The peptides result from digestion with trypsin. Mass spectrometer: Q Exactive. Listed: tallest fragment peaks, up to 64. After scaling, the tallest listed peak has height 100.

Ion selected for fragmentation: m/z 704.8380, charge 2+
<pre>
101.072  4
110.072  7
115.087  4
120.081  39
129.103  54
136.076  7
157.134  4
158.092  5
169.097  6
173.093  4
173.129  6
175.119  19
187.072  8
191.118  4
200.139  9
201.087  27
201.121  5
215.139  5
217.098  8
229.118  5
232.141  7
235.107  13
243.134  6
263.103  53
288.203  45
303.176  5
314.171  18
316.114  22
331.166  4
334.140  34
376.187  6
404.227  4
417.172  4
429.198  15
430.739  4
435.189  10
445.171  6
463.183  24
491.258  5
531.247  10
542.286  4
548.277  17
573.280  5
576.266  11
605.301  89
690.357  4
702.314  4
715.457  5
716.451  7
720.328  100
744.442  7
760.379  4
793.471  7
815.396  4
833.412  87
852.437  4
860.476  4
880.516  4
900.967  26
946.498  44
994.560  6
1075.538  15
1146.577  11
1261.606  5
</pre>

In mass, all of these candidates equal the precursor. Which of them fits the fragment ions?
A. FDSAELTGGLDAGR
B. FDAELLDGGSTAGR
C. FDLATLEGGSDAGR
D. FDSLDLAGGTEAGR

Option B, FDAELLDGGSTAGR.

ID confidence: confident
Peaks accounted for: Imm-F 120.081; y_1-NH3 158.092; internal-TA 173.093; y_1 175.119; internal-DA 187.072; internal-AE 201.087; internal-EL-CO 215.139; internal-LD 229.118; y_2 232.141; a_2 235.107; internal-EL 243.134; b_2 263.103; y_3 303.176; internal-AEL 314.171; internal-DAE 316.114; b_3 334.140; y_4 404.227; internal-DAEL 429.198; a_4 435.189; b_4-H2O 445.171; b_4 463.183; y_5 491.258; y_6 548.277; b_5 576.266; y_7 605.301; y_8-H2O 702.314; y_8 720.328; y_9-H2O 815.396; y_9 833.412; y_10 946.498; y_11 1075.538; y_12 1146.577; y_13 1261.606